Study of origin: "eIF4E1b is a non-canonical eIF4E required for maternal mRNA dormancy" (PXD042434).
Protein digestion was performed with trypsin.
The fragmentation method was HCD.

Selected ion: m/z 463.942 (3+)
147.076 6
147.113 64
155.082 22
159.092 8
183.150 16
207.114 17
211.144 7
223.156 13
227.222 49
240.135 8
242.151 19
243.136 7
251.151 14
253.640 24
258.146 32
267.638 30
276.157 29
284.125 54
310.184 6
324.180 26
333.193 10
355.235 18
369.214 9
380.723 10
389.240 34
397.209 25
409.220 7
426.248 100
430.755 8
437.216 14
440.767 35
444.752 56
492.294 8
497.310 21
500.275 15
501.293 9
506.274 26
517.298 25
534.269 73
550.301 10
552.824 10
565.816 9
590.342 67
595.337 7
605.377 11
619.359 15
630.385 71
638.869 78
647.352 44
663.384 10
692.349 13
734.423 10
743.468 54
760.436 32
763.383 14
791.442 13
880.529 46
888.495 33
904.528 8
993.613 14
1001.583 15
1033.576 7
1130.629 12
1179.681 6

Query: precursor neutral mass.
(m/z − 1.00728) × 3 = 1388.804 Da.

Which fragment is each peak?
y1 +K: 147.113
y2 +E: 276.157
y3 +L: 389.240
y4 +Q: 517.298
y5 +L: 630.385
y6 +I: 743.468
y7 +H: 880.529
y7^2: 440.767
y8 +L: 993.613
y8^2: 497.310
y10 +GE: 1179.681
y10^2: 590.342
y11^2 +P: 638.869
y11^3: 426.248
b2 +LP: 211.144
b4 +GE: 397.209
b6 +LH: 647.352
b6^2: 324.180
b7 +I: 760.436
b7^2: 380.723
b9 +LQ: 1001.583
b9^2: 501.293
y2-H2O: 258.146
y4-NH3: 500.275
y9-H2O^2: 552.824
a2: 183.150
a4: 369.214
a6: 619.359
internal PG: 155.082
internal LH-CO: 223.156
internal LQ: 242.151
internal EL: 243.136
internal LH: 251.151
internal PGE: 284.125
internal ILQ: 355.235
internal GELH: 437.216
internal HILQ: 492.294
internal PGELH: 534.269

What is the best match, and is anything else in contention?
LPGELHILQLEK - 99%